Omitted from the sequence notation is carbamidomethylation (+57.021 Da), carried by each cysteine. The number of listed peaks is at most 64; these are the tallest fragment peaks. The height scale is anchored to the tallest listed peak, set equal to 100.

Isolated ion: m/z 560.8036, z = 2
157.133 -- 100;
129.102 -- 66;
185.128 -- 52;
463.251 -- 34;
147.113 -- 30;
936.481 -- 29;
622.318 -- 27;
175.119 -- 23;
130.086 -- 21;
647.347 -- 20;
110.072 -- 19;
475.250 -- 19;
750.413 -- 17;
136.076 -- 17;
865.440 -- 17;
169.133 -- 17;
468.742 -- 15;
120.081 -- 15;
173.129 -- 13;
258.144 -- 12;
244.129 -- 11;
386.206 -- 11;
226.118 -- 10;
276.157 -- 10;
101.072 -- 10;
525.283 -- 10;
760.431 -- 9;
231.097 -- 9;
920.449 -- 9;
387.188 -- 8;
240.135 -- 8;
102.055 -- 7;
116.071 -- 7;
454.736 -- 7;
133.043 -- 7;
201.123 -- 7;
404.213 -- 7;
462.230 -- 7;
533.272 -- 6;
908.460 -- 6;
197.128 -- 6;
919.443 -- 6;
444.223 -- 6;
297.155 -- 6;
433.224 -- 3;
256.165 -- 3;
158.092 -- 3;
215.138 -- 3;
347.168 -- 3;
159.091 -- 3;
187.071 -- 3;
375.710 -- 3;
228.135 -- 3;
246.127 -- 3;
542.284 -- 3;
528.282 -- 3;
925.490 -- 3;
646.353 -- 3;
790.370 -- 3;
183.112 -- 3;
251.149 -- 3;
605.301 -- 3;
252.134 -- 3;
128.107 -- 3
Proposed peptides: {"ALADKFAQEK": 0.99}
Molecular formula: C50H81N13O16; Monoisotopic mass: 1119.5924 Da; Bonds covered: 9 of 9; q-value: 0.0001; From protein: YAG7-like dimerisation domain-containing protein (NCU03399, Q7RY12); Organism: Neurospora crassa; Precursor neutral mass: 1119.593 Da; Order taken from the database: none
Annotated peaks: 101.072 Imm-Q; 102.055 Imm-E; 120.081 Imm-F; 129.102 y1-H2O; 130.086 y1-NH3; 147.113 y1; 157.133 a2; 185.128 b2; 187.071 AD internal; 244.129 DK internal; 256.165 b3; 258.144 y2-H2O; 276.157 y2; 347.168 FAQ internal; 375.710 y6++; 386.206 y3-H2O; 387.188 y3-NH3; 404.213 y3; 433.224 y7++; 462.230 ADKF internal; 468.742 y8++; 475.250 y4; 525.283 y9++; 622.318 y5; 646.353 b6; 750.413 y6; 865.440 y7; 919.443 y8-NH3; 936.481 y8

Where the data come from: The sample was prepared from Neurospora crassa. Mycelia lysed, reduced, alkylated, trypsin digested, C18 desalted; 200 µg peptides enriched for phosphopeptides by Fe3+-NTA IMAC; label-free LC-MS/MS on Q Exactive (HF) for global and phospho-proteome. Experimental condition: strain: FGSC 2489; genotype: wild type; medium: Vogel's salts, pre-grown on 2% sucrose; treatment: glucomannodextrins; dose: 2 mM; time: 2 minute. Proteins were subjected to digestion with trypsin.